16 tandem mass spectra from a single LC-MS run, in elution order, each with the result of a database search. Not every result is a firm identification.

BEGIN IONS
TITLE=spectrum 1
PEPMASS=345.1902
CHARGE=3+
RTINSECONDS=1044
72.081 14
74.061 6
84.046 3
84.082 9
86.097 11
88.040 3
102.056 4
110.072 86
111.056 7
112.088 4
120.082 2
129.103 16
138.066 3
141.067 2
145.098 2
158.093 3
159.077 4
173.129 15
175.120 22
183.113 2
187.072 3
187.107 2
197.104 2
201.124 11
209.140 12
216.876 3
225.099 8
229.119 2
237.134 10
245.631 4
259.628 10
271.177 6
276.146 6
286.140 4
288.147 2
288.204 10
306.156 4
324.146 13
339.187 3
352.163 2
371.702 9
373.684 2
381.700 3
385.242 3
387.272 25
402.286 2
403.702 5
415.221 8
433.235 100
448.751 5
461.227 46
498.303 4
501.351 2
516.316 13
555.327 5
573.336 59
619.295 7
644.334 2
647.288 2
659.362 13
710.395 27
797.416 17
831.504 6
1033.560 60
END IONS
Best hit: HVSHGEVLR
Probability correct: 99%
Theoretical neutral mass: 1032.5465 Da
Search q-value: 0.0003
Organism: Homo sapiens
Labelled peaks: 175.120 (y1 +R), 288.204 (y2 +L), 387.272 (y3 +V), 516.316 (y4 +E), 573.336 (y5 +G), 710.395 (y6 +H), 448.751 (y8^2+ +VS), 237.134 (b2 +HV), 461.227 (b4 +SH), 259.628 (b5^2+ +G), 647.288 (b6 +E), 324.146 (b6^2+), 373.684 (b7^2+ +V), 158.093 (y1-NH3), 271.177 (y2-NH3), 498.303 (y4-H2O), 555.327 (y5-H2O), 306.156 (b3-H2O), 209.140 (a2), 433.235 (a4), 619.295 (a6), 339.187 (parent-H2O^3+), 1033.560 (parent), 159.077 (GE-CO internal), 187.072 (GE internal), 187.107 (VS internal), 197.104 (SH-CO internal), 201.124 (EV-CO internal), 225.099 (SH internal), 229.119 (EV internal), 286.140 (GEV internal), 72.081 (Imm-V), 84.046 (Imm-E-H2O), 86.097 (Imm-L/I), 102.056 (Imm-E), 110.072 (Imm-H), 112.088 (Imm-R-NH3)

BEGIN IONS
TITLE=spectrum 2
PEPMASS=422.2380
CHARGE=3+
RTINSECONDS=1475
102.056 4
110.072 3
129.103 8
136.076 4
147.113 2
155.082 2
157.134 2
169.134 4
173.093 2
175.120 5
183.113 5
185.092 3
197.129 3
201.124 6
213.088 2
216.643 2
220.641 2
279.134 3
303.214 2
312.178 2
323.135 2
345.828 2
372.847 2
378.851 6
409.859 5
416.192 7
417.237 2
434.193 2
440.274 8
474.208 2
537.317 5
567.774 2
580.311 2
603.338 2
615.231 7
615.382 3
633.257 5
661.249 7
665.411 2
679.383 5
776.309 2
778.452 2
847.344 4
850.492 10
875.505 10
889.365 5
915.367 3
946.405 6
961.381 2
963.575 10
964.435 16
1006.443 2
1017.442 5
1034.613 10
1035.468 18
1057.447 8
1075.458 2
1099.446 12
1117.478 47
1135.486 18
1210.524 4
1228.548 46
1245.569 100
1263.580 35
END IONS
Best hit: ETALNAKAYKR
Probability correct: 90%
Theoretical neutral mass: 1263.6935 Da
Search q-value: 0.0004
Organism: Homo sapiens
Labelled peaks: 175.120 (y1 +R), 303.214 (y2 +K), 537.317 (y4 +AY), 665.411 (y5 +K), 850.492 (y7 +NA), 963.575 (y8 +L), 1034.613 (y9 +A), 417.237 (y7-NH3^2+), 213.088 (b2-H2O), 102.056 (a1), 136.076 (Imm-Y)

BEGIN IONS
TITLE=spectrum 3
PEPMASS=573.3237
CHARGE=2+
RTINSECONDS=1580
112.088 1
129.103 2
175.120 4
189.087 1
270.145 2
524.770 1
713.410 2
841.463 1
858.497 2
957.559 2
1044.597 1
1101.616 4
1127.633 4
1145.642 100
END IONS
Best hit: TSVQAASGIRR
Probability correct: 90%
Theoretical neutral mass: 1144.6313 Da
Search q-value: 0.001
Organism: Homo sapiens
Labelled peaks: 175.120 (y1 +R), 858.497 (y8), 957.559 (y9 +V), 1044.597 (y10 +S), 189.087 (b2 +TS), 713.410 (y7-NH3), 841.463 (y8-NH3), 270.145 (b3-H2O), 1145.642 (parent), 112.088 (Imm-R-NH3)

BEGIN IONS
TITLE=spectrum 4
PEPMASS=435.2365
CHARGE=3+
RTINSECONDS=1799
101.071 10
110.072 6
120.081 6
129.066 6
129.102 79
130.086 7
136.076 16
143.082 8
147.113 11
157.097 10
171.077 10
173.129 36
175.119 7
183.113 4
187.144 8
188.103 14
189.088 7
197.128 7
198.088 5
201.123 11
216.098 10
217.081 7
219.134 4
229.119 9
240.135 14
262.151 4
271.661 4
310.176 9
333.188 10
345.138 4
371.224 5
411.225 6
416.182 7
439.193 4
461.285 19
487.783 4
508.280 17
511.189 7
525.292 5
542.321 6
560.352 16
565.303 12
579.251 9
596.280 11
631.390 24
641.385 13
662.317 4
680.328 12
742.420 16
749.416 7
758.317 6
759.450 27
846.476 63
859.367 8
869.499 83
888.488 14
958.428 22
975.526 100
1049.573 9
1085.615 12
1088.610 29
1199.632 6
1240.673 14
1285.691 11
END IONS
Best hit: NTISEQAVKASR
Probability correct: 99%
Theoretical neutral mass: 1302.6892 Da
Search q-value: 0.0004
Organism: Homo sapiens
Labelled peaks: 175.119 (y1 +R), 262.151 (y2 +S), 333.188 (y3 +A), 461.285 (y4 +K), 560.352 (y5 +V), 631.390 (y6 +A), 759.450 (y7 +Q), 888.488 (y8 +E), 975.526 (y9 +S), 1088.610 (y10 +I), 216.098 (b2 +NT), 565.303 (b11^2+), 742.420 (y7-NH3), 371.224 (y7-H2O^2+), 198.088 (b2-H2O), 188.103 (a2), 416.182 (SEQA internal), 101.071 (Imm-Q)

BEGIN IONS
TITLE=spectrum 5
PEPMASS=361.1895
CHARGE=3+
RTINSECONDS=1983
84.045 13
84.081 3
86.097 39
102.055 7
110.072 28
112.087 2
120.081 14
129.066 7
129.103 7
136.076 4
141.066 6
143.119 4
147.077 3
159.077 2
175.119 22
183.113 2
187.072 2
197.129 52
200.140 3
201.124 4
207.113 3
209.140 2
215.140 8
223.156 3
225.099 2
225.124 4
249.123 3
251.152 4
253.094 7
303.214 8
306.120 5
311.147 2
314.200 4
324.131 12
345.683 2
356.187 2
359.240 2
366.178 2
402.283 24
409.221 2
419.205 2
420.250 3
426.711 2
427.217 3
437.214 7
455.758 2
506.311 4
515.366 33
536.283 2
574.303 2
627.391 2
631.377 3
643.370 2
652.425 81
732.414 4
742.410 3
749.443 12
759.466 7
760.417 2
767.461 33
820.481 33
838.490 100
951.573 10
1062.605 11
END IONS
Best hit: SSFEEAVKGK
Probability correct: 60%
Labelled peaks: 631.377 (y6), 760.417 (y7 +E), 129.103 (y1-H2O), 742.410 (y7-H2O), 147.077 (a2), 84.045 (Imm-E-H2O), 84.081 (Imm-K-NH3), 102.055 (Imm-E), 120.081 (Imm-F)
Likely also present: ELADHLVKR/3 at m/z 360.88, with 175.119 (y1), 303.214 (y2), 402.283 (y3), 515.366 (y4), 652.425 (y5), 838.490 (y7), 951.573 (y8)

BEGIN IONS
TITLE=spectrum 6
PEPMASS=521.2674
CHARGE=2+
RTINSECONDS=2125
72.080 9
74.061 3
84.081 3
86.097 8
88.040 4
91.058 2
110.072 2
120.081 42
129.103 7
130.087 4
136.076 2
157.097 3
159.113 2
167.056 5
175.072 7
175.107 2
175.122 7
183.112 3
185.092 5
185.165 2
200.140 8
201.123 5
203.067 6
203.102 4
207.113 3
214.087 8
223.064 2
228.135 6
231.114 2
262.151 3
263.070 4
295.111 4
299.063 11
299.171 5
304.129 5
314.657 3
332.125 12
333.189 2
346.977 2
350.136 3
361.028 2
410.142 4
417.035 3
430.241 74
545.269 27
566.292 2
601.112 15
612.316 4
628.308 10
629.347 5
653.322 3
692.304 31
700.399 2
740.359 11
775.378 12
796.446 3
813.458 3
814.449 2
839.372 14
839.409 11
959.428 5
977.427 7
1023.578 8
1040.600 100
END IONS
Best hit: TTVSSFANSK
Probability correct: 90%
Theoretical neutral mass: 1040.5138 Da
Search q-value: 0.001
Organism: Homo sapiens
Labelled peaks: 566.292 (y5), 653.322 (y6 +S), 740.359 (y7 +S), 203.102 (b2 +TT), 129.103 (y1-H2O), 130.087 (y1-NH3), 185.092 (b2-H2O), 74.061 (a1), 175.107 (a2), 72.080 (Imm-V), 84.081 (Imm-K-NH3), 120.081 (Imm-F)

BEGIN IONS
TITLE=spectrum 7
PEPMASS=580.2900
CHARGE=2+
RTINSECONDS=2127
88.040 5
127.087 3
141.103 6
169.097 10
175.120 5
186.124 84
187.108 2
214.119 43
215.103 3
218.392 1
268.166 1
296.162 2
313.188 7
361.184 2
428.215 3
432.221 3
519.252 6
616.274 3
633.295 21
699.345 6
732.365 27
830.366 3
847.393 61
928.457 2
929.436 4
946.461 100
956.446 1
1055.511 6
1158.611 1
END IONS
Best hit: NVVDVNSAGER
Probability correct: 99%
Theoretical neutral mass: 1158.5629 Da
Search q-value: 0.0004
Organism: Homo sapiens
Labelled peaks: 175.120 (y1 +R), 361.184 (y3 +GE), 432.221 (y4 +A), 519.252 (y5 +S), 633.295 (y6 +N), 732.365 (y7 +V), 847.393 (y8 +D), 946.461 (y9 +V), 214.119 (b2 +NV), 313.188 (b3 +V), 428.215 (b4 +D), 616.274 (y6-NH3), 830.366 (y8-NH3), 928.457 (y9-H2O), 929.436 (y9-NH3), 296.162 (b3-NH3), 186.124 (a2), 187.108 (VD-CO internal), 215.103 (VD internal), 88.040 (Imm-D)

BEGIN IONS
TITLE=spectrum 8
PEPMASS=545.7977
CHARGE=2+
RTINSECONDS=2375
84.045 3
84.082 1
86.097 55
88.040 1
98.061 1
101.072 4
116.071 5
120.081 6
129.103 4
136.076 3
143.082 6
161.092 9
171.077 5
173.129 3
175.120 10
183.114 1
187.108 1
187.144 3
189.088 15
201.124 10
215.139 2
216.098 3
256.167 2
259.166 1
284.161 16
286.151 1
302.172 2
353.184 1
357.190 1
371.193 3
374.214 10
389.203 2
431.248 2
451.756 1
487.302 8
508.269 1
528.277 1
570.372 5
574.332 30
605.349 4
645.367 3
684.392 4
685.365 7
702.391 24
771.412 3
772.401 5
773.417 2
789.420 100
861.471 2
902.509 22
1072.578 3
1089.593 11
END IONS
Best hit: STISQSLAQR
Probability correct: 99%
Theoretical neutral mass: 1089.5778 Da
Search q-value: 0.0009
Organism: Homo sapiens
Labelled peaks: 175.120 (y1 +R), 374.214 (y3 +AQ), 487.302 (y4 +L), 574.332 (y5 +S), 702.391 (y6 +Q), 789.420 (y7 +S), 902.509 (y8 +I), 451.756 (y8^2+), 189.088 (b2 +ST), 302.172 (b3 +I), 389.203 (b4 +S), 286.151 (y2-NH3), 357.190 (y3-NH3), 685.365 (y6-NH3), 771.412 (y7-H2O), 772.401 (y7-NH3), 171.077 (b2-H2O), 284.161 (b3-H2O), 371.193 (b4-H2O), 161.092 (a2), 173.129 (IS-CO internal), 183.114 (IS-H2O internal), 187.144 (TI-CO internal), 201.124 (IS internal), 215.139 (TI internal), 216.098 (SQ internal), 84.045 (Imm-Q-NH3), 86.097 (Imm-L/I), 101.072 (Imm-Q)

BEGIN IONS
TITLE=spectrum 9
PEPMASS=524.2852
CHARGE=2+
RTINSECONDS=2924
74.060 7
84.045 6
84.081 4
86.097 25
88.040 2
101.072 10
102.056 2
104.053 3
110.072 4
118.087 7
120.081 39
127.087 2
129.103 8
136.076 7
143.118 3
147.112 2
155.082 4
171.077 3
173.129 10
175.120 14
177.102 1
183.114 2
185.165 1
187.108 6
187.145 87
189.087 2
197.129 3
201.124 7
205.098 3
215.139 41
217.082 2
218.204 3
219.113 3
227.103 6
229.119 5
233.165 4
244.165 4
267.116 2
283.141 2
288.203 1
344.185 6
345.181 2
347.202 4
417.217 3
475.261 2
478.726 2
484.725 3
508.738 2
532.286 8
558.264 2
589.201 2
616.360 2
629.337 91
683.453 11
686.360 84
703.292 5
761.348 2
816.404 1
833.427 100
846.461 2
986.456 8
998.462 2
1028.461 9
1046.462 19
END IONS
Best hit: TLFGPGQATR
Probability correct: 99%
Theoretical neutral mass: 1046.5509 Da
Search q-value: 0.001
Organism: Homo sapiens
Labelled peaks: 175.120 (y1 +R), 347.202 (y3 +AT), 475.261 (y4 +Q), 532.286 (y5 +G), 629.337 (y6 +P), 686.360 (y7 +G), 833.427 (y8 +F), 417.217 (y8^2+), 215.139 (b2 +TL), 816.404 (y8-NH3), 197.129 (b2-H2O), 74.060 (a1), 187.145 (a2), 127.087 (GP-CO internal), 155.082 (GP internal), 177.102 (FG-CO internal), 205.098 (FG internal), 283.141 (PGQ internal), 84.045 (Imm-Q-NH3), 86.097 (Imm-L/I), 101.072 (Imm-Q), 120.081 (Imm-F)

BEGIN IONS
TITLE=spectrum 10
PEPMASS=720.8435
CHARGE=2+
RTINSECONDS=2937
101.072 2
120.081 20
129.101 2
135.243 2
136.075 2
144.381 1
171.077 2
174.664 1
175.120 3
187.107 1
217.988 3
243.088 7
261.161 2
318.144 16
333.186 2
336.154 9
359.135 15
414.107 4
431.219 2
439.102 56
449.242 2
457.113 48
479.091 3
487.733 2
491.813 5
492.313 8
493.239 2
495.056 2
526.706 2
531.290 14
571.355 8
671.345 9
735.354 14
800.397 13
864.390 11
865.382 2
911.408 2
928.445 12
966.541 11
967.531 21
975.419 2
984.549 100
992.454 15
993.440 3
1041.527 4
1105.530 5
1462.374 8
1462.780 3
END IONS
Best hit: STFLQEGM[Oxidation]PTSAR
Probability correct: 99%
Theoretical neutral mass: 1439.6715 Da
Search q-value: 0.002
Organism: Homo sapiens
Labelled peaks: 175.120 (y1 +R), 333.186 (y3 +SA), 531.290 (y5 +PT), 735.354 (y7 +GM[Oxidation]), 864.390 (y8 +E), 992.454 (y9 +Q), 1105.530 (y10 +L), 336.154 (b3 +STF), 449.242 (b4 +L), 671.345 (y7-CH4SO), 800.397 (y8-CH4SO), 928.445 (y9-CH4SO), 975.419 (y9-NH3), 171.077 (b2-H2O), 318.144 (b3-H2O), 101.072 (Imm-Q), 120.081 (Imm-F)

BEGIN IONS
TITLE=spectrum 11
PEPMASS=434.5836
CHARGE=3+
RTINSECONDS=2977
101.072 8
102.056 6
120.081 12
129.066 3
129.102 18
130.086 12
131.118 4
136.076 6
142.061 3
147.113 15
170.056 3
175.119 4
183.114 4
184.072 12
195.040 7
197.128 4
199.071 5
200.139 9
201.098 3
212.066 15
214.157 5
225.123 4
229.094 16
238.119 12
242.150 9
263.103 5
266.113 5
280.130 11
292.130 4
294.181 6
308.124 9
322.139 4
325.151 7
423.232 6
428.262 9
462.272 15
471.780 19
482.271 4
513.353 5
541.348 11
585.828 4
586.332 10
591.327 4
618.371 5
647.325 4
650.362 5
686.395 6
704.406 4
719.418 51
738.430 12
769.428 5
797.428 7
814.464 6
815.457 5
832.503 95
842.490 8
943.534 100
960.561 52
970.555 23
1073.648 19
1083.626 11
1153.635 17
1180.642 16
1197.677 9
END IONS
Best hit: NNIQITRPAFK
Probability correct: 99%
Theoretical neutral mass: 1300.7252 Da
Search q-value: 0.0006
Organism: Homo sapiens
Labelled peaks: 147.113 (y1 +K), 294.181 (y2 +F), 183.114 (y3^2+ +A), 462.272 (y4 +P), 618.371 (y5 +R), 719.418 (y6 +T), 832.503 (y7 +I), 960.561 (y8 +Q), 1073.648 (y9 +I), 229.094 (b2 +NN), 129.102 (y1-H2O), 130.086 (y1-NH3), 943.534 (y8-NH3), 471.780 (y8-H2O^2+), 212.066 (b2-NH3), 325.151 (b3-NH3), 201.098 (a2), 214.157 (IQ-CO internal), 242.150 (IQ internal), 101.072 (Imm-Q), 120.081 (Imm-F)

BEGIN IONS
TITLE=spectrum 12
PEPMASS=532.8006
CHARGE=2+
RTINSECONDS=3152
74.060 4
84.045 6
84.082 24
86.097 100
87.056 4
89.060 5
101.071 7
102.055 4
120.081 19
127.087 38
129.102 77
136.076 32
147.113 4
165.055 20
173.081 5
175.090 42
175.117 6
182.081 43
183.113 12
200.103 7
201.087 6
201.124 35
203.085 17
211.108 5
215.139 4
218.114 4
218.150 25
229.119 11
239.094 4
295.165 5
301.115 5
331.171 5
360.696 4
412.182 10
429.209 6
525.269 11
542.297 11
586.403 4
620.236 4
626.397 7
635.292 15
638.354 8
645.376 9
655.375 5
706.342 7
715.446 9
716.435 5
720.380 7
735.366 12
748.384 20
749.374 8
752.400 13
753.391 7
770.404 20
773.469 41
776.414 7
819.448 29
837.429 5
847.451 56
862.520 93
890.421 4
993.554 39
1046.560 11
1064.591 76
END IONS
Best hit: AMFERIVKA
Probability correct: 99%
Theoretical neutral mass: 1063.5848 Da
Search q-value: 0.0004
Organism: Homo sapiens
Labelled peaks: 218.150 (y2 +KA), 586.403 (y5 +RIV), 715.446 (y6 +E), 862.520 (y7 +F), 993.554 (y8 +M), 203.085 (b2 +AM), 635.292 (b5 +FER), 748.384 (b6 +I), 847.451 (b7 +V), 201.124 (y2-NH3), 175.090 (a2), 819.448 (a7), 1064.591 (parent), 84.045 (Imm-E-H2O), 84.082 (Imm-K-NH3), 86.097 (Imm-L/I), 102.055 (Imm-E), 120.081 (Imm-F)

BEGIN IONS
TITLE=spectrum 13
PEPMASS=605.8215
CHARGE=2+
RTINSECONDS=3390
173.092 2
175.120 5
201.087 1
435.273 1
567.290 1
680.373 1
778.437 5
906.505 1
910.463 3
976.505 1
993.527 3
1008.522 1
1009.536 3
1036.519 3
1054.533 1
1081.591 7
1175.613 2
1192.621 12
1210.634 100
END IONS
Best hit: EASQGFRFLR
Probability correct: 90%
Theoretical neutral mass: 1209.6255 Da
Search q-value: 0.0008
Organism: Homo sapiens
Labelled peaks: 175.120 (y1 +R), 435.273 (y3 +FL), 1081.591 (y9), 201.087 (b2 +EA), 1036.519 (b9), 778.437 (y6-NH3), 906.505 (y7-NH3), 993.527 (y8-NH3), 173.092 (a2), 1008.522 (a9), 1210.634 (parent)

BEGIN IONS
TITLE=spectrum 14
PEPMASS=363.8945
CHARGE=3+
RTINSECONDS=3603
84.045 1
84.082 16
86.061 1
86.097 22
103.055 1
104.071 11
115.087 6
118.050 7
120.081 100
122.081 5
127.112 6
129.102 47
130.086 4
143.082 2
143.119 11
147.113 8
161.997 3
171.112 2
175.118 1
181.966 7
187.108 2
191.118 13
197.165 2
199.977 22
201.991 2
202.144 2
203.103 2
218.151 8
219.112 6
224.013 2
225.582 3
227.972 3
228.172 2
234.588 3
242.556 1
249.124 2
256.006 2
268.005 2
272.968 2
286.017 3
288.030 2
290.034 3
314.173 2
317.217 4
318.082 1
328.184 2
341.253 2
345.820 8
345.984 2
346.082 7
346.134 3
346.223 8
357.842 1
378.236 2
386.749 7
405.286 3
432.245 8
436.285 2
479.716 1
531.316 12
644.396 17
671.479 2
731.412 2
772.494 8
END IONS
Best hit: FAVKIVDVAK
Probability correct: 99%
Theoretical neutral mass: 1088.6594 Da
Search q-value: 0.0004
Organism: Homo sapiens
Labelled peaks: 147.113 (y1 +K), 218.151 (y2 +A), 317.217 (y3 +V), 432.245 (y4 +D), 531.316 (y5 +V), 644.396 (y6 +I), 772.494 (y7 +K), 386.749 (y7^2+), 436.285 (y8^2+ +V), 219.112 (b2 +FA), 129.102 (y1-H2O), 130.086 (y1-NH3), 378.236 (y7-NH3^2+), 191.118 (a2), 143.119 (AV-CO internal), 171.112 (AV internal), 228.172 (VK internal), 314.173 (VDV internal), 328.184 (IVD internal), 341.253 (VKI internal), 84.082 (Imm-K-NH3), 86.097 (Imm-L/I), 120.081 (Imm-F)

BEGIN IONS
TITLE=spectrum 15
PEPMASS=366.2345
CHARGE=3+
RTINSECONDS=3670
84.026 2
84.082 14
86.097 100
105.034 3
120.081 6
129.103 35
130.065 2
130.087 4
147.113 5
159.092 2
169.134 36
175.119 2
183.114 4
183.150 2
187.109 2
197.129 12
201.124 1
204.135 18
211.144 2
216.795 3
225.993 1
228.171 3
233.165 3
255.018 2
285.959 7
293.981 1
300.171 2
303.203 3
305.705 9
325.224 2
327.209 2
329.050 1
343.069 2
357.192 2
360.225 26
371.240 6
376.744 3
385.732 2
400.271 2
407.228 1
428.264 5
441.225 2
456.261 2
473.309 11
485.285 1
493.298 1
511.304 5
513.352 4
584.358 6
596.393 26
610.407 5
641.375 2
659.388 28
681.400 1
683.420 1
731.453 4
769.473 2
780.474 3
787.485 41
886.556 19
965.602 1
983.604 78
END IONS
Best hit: IPVKWIGVGK
Probability correct: 99%
Theoretical neutral mass: 1095.6805 Da
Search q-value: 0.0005
Organism: Homo sapiens
Labelled peaks: 147.113 (y1 +K), 204.135 (y2 +G), 303.203 (y3 +V), 360.225 (y4 +G), 473.309 (y5 +I), 659.388 (y6 +W), 787.485 (y7 +K), 886.556 (y8 +V), 983.604 (y9 +P), 211.144 (b2 +IP), 129.103 (y1-H2O), 130.087 (y1-NH3), 187.109 (y2-NH3), 385.732 (y7-NH3^2+), 183.150 (a2), 169.134 (PV-CO internal), 197.129 (PV internal), 228.171 (VK internal), 300.171 (WI internal), 325.224 (PVK internal), 357.192 (WIG internal), 428.264 (KWI internal), 456.261 (WIGV internal), 485.285 (KWIG internal), 511.304 (PVKW internal), 84.082 (Imm-K-NH3), 86.097 (Imm-L/I), 159.092 (Imm-W)

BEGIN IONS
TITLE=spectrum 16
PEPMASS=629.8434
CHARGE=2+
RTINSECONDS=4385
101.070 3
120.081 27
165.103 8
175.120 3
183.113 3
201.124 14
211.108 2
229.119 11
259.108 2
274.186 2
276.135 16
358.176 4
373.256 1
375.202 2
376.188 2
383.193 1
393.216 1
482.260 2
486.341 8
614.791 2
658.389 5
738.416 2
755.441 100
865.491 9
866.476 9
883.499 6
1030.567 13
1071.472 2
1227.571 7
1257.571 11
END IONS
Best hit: EVFQPGDLVVR
Probability correct: 99%
Theoretical neutral mass: 1257.6717 Da
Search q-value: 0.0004
Organism: Homo sapiens
Labelled peaks: 175.120 (y1 +R), 274.186 (y2 +V), 373.256 (y3 +V), 486.341 (y4 +L), 658.389 (y6 +GD), 755.441 (y7 +P), 883.499 (y8 +Q), 1030.567 (y9 +F), 229.119 (b2 +EV), 376.188 (b3 +F), 738.416 (y7-NH3), 865.491 (y8-H2O), 866.476 (y8-NH3), 211.108 (b2-H2O), 358.176 (b3-H2O), 201.124 (a2), 276.135 (FQ internal), 375.202 (VFQ internal), 383.193 (PGDL internal), 482.260 (PGDLV internal), 101.070 (Imm-Q), 120.081 (Imm-F)

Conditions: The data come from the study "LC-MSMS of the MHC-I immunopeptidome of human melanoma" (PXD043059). Derived from Homo sapiens. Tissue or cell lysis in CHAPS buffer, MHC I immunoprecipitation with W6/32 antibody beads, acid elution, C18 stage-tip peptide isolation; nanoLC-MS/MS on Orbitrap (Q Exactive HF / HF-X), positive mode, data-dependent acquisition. The sample: extract: MHC class I immunoprecipitated peptides. These peptides were analyzed without prior protease digestion.